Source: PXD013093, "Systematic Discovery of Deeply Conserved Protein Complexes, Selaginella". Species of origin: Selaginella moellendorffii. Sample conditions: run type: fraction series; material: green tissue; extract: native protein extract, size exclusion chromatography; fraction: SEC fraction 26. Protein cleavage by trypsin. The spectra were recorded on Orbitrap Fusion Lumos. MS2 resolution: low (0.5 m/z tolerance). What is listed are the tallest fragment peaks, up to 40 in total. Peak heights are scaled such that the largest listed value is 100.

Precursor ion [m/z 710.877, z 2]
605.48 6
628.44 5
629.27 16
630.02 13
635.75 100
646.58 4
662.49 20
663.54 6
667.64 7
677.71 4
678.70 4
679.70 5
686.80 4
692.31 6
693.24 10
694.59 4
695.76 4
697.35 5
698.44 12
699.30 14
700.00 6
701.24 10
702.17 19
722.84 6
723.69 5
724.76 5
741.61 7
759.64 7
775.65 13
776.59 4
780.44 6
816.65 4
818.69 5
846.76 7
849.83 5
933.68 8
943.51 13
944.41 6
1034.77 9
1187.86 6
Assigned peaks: y(6) = 605.48, b(6)-H2O = 628.44, b(6) = 646.58, y(7) = 662.49, y(7) isotope = 663.54, y(13)++ = 667.64, precursor-H2O++ = 702.17, b(7)-H2O = 741.61, b(7) = 759.64, y(8) = 775.65, y(8) isotope = 776.59, b(8) = 816.65, y(9) = 846.76, y(10) = 933.68, y(11) = 1034.77, b(12) = 1187.86
Peptide: SWITSALGSNAVSK - 99%
Monoisotopic mass: 1419.7358 Da
Backbone bonds with an ion: 8 of 13
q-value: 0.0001
Source protein: Glucose-6-phosphate isomerase (SELMODRAFT_104526, D8RXP9)
Taxon: Selaginella moellendorffii
Measured neutral mass: 1419.739 Da
Residues the ladder does not order: W2-I3, S9-V12, S13-K14